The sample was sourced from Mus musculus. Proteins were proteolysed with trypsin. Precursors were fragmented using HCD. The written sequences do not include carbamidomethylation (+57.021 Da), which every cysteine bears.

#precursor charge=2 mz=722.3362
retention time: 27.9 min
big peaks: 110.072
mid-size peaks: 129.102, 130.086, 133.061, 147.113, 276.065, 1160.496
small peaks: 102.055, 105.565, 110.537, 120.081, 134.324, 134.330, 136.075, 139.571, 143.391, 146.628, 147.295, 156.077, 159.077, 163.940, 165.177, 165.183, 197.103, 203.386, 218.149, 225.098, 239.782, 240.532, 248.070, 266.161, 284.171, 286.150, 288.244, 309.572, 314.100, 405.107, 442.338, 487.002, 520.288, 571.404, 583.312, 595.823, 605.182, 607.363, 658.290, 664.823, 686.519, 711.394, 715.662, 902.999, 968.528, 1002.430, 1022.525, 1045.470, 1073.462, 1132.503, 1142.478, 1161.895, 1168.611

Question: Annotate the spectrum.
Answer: 110.072 -> imm(H) | 129.102 -> y1-H2O | 147.113 -> y1 | 1160.496 -> b11 | 130.086 -> y1-NH3 | 276.065 -> b2 | 284.171 -> y2 | 266.161 -> y2-H2O | 225.098 -> internal SH | 405.107 -> b3 | 1073.462 -> b10 | 1132.503 -> a11 | 197.103 -> internal SH-CO | 1168.611 -> y11 | 968.528 -> y9 | 1002.430 -> b9 | 520.288 -> y10^2 | 248.070 -> a2 | 1045.470 -> a10 | 1142.478 -> b11-H2O | 159.077 -> internal AS | 664.823 -> y12^2 | 605.182 -> b5 | 102.055 -> imm(E)

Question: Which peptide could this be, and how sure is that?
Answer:
1. DCEAEVRAAASHK (99%)

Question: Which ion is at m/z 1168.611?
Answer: The ion y11 gives the peak at m/z 1168.611; it corresponds to the last 11 residues (EAEVRAAASHK), charge 1+.

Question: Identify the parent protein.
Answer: Serine/threonine-protein phosphatase 2A 65 kDa regulatory subunit A alpha isoform (Ppp2r1a, Q76MZ3), residues 293 to 305.

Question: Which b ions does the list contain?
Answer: b2, b3, b5, b9, b10 and b11.